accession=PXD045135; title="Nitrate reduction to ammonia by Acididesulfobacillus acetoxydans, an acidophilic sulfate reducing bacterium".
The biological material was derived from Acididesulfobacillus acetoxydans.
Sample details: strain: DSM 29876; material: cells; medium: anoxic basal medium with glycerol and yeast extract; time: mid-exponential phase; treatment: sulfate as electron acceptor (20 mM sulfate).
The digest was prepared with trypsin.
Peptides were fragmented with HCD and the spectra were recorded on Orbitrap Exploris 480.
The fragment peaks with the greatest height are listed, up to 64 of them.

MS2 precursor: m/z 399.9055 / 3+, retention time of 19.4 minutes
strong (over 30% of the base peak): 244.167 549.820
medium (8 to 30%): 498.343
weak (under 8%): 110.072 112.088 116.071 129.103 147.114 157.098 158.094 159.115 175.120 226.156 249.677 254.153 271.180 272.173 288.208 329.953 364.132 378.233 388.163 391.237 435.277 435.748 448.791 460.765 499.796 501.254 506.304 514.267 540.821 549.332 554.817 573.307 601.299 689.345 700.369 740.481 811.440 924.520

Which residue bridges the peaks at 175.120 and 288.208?
The spacing of 113.088 matches leucine or isoleucine (L/I), whose residue mass is 113.084.

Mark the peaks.
549.820 (y9++), 498.343 (y4), 506.304 (y8++), 175.120 (y1), 448.791 (y7++), 288.208 (y2), 540.821 (y9-H2O++), 740.481 (y6), 249.677 (y4++), 159.115 (a2), 158.094 (y1-NH3), 271.180 (y2-NH3), 700.369 (b6), 112.088 (R-NH3 immonium), 514.267 (int DRLE)

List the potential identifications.
1. VSDRLEPLLR: confident

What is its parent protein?
Dihydroorotate dehydrogenase, electron transfer subunit, iron-sulphur cluster binding domain protein (DEACI_0145, A0A8S0Y4B7), residues 44 to 53.

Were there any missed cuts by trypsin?
Cleavage did not occur after R4; the total is 1.